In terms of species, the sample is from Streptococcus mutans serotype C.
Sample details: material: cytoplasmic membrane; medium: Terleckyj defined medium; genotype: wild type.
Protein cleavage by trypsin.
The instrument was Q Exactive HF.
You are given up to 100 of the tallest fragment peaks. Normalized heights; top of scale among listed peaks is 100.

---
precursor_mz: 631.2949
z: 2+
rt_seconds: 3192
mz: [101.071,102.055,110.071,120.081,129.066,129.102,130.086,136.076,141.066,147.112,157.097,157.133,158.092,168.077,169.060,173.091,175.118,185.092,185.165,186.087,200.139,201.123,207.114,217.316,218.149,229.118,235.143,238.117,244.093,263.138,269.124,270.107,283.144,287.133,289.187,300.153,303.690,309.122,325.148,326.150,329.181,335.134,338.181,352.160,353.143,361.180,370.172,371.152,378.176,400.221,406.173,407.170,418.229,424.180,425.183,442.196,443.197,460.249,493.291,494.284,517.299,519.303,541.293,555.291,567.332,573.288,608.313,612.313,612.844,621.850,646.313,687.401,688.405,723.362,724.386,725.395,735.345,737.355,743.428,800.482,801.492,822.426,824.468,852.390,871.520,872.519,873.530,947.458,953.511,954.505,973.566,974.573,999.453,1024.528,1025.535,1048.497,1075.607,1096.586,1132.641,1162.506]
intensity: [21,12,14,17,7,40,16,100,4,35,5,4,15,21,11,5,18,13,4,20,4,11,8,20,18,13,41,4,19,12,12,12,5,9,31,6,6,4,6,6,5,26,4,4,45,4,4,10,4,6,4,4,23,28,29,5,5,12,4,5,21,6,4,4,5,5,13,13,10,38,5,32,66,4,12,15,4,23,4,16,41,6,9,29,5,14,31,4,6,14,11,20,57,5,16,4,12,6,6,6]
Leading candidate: VYFDENGVYR, 99%
Monoisotopic mass: 1260.5775 Da
Error: -1.8 ppm
Bonds covered: 7 of 9
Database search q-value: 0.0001
Protein match: Glucosyltransferase-SI (gtfC, P13470)
Organism: Streptococcus mutans
Order not shown by the fragments: N6-V8
Fragment matches: 136.076 is immonium Y, 999.453 is y8, 235.143 is a2, 852.390 is y7, 737.355 is y6, 175.118 is y1, 120.081 is immonium F, 158.092 is y1-NH3, 608.313 is y5, 263.138 is b2, 102.055 is immonium E, 1162.506 is y9, 338.181 is y2